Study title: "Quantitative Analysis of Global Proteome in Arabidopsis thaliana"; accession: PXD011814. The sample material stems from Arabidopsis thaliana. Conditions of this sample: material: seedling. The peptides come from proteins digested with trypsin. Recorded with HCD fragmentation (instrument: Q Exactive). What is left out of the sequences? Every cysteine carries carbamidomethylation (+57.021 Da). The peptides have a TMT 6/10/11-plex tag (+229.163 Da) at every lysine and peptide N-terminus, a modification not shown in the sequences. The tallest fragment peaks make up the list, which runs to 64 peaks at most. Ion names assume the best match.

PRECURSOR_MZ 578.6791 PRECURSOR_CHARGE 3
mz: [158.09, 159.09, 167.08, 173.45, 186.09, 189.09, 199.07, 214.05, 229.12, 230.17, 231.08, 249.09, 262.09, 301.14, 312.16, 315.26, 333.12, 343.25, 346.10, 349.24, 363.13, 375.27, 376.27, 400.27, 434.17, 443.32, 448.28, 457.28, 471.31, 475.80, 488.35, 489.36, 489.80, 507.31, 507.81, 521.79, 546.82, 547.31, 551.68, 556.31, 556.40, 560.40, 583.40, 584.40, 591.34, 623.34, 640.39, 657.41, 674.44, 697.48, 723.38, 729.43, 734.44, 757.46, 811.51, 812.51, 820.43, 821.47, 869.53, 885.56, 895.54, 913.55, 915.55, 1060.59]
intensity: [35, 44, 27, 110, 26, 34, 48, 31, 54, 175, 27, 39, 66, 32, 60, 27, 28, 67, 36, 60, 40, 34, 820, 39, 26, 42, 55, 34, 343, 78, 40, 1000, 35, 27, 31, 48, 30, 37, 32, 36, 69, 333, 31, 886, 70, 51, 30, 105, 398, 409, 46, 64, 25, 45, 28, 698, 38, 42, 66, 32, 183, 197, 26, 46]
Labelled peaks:
489.36	y2
584.40	b4
376.27	y1
812.51	b6
697.48	b5
674.44	y4
471.31	b3
560.40	y3
913.55	b7
895.54	b7-H2O
230.17	tag ion
657.41	y4-NH3
556.40	a4
343.25	b1
262.09	internal M(+15.99)N
229.12	internal LD
1060.59	b8
821.47	y5
443.32	a3
363.13	internal TM(+15.99)N
249.09	internal TM(+15.99)
400.27	b2
158.09	internal NA-CO
885.56	a7
333.12	internal M(+15.99)NA
231.08	internal TM(+15.99)-H2O
315.26	a1
434.17	internal TM(+15.99)NA
186.09	internal NA
Possible sequences: {"LGALLDTM(+15.99)NALK": "99%"}
Molecular formula: C71[13C]8H138N16[15N]2O22S
Monoisotopic mass: 1733.0163 Da
Cleavages seen: 11 of 11
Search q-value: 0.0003
Protein's organism: Arabidopsis thaliana
Measured neutral mass: 1733.015 Da